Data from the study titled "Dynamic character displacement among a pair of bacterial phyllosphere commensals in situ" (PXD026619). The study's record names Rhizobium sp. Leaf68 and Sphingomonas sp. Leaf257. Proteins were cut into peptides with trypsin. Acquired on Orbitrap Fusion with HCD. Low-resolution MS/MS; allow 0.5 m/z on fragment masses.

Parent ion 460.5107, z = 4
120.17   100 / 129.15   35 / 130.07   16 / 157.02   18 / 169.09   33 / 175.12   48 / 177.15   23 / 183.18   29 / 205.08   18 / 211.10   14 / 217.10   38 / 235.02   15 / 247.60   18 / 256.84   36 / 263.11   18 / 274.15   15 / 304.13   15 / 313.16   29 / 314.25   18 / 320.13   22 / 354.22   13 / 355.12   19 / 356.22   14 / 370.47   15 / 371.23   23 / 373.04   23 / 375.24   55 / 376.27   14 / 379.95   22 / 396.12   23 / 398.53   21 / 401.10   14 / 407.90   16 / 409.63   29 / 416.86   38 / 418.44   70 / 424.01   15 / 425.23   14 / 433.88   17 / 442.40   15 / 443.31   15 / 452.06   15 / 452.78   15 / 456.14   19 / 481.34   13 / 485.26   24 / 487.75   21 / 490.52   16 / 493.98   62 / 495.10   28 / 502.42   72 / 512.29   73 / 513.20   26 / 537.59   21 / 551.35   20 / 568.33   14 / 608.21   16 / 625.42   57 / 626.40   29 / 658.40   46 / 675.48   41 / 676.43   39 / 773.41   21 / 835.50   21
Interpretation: RKLEEGFGSPILHTVR (confidence 0.99)
PTMs: none | Formula: C82H135N25O23 | Calculated mass: 1838.0163 Da | Precursor mass error: -1.4 ppm | Matched intensity: 40% | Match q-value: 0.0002 | From protein: Response regulator transcription factor (N4G62_08520, A0ABU5LQ74) | Order not fixed by the main ion series: R1-F7, G8-S9
Identified fragments: 120.17: immonium F | 129.15: a1 | 175.12: y1 | 256.84: y4 2+ | 274.15: y2 | 375.24: y3 | 376.27: y3 isotope | 418.44: y7 2+ | 456.14: precursor-H2O 4+ | 490.52: y9 2+ | 493.98: b9-H2O 2+ | 512.29: y4 | 513.20: y4 isotope | 551.35: b10 2+ | 625.42: y5 | 626.40: y5 isotope | 835.50: y7